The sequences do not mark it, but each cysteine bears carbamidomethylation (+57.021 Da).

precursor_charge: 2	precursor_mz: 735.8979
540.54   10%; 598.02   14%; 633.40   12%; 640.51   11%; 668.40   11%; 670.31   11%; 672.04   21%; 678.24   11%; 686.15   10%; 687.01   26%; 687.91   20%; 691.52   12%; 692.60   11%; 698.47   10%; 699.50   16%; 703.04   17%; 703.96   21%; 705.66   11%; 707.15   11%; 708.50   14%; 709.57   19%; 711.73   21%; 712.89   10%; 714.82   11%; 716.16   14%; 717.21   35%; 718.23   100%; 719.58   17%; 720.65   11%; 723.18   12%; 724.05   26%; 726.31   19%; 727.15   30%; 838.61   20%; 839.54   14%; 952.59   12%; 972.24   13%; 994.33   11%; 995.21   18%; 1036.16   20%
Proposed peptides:
* FEDKIVAYTEKK - 0.90
Formula: C68H107N15O21 | Error: +3.2 ppm | Backbone bonds with an ion: 4 of 11 | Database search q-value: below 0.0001 | Protein match: Protein disulfide-isomerase A3 (Pdia3, P11598) | Protein's organism: Rattus norvegicus | Stretches of unproven order: F1-E2, K4-I5, V6-A7, Y8-K12
Assignments:
540.54   10% y9^2; 598.02   14% y10^2; 633.40   12% b5; 640.51   11% ?; 668.40   11% y5; 670.31   11% ?; 672.04   21% ?; 678.24   11% ?; 686.15   10% ?; 687.01   26% ?; 687.91   20% ?; 691.52   12% ?; 692.60   11% ?; 698.47   10% ?; 699.50   16% ?; 703.04   17% ?; 703.96   21% ?; 705.66   11% ?; 707.15   11% ?; 708.50   14% ?; 709.57   19% ?; 711.73   21% ?; 712.89   10% ?; 714.82   11% ?; 716.16   14% ?; 717.21   35% ?; 718.23   100% ?; 719.58   17% ?; 720.65   11% ?; 723.18   12% ?; 724.05   26% ?; 726.31   19% ?; 727.15   30% prec-H2O^2; 838.61   20% y7; 839.54   14% ?; 952.59   12% ?; 972.24   13% ?; 994.33   11% ?; 995.21   18% ?; 1036.16   20% ?

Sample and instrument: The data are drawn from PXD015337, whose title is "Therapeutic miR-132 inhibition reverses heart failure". The biological material was derived from Rattus norvegicus. Recorded for this sample: material: neonatal rat cardiomyocytes, membrane protein fraction. Protein digestion was performed with trypsin. The spectra were recorded on Orbitrap Fusion Lumos. Low-resolution MS/MS; allow 0.5 m/z on fragment masses.